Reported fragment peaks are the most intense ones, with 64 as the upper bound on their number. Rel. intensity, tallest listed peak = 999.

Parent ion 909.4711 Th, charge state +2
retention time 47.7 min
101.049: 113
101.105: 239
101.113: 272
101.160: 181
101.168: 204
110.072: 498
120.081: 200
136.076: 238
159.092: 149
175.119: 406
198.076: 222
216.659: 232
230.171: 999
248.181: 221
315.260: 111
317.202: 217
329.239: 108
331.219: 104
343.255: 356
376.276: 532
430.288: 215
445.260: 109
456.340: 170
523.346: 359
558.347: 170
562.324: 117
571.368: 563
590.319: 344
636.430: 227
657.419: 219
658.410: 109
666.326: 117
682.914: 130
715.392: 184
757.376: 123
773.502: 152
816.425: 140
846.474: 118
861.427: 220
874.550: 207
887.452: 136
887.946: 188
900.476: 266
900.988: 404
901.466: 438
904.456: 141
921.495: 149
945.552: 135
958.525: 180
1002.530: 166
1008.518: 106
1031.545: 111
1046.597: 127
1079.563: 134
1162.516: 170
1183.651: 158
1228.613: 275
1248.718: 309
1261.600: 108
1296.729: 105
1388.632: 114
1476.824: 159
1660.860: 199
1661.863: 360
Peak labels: 175.119 is y1, 715.392 is y6, 901.466 is y7, 1002.530 is y8, 1228.613 is y10, 1388.632 is y11, 317.202 is b1, 430.288 is b2, 590.319 is b3, 816.425 is b5, 562.324 is a3, 159.092 is W immonium, 230.171 is intact tag
Ranking:
* (tmt)-SLC(cam)PETWPVWTGR (99%)
Modified residues: a TMT 6/10/11-plex tag on the N-terminus and carbamidomethylation on C3 | Elemental formula: C80[13C]4H125N20[15N]O22S | Theoretical neutral mass: 1816.9133 Da | Taxon: Rattus norvegicus | Observed mass: 1816.928 Da | Stretches of unproven order: P4-E5, P8-G12

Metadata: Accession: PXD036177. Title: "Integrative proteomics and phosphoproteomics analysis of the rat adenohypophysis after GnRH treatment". Derived from Rattus norvegicus. Sample conditions: material: adenohypophysis; multiplexed conditions: negative control and GnRH (gonadorelin) treated. The peptides result from digestion with trypsin. Instrument: Q Exactive HF; fragmentation: HCD.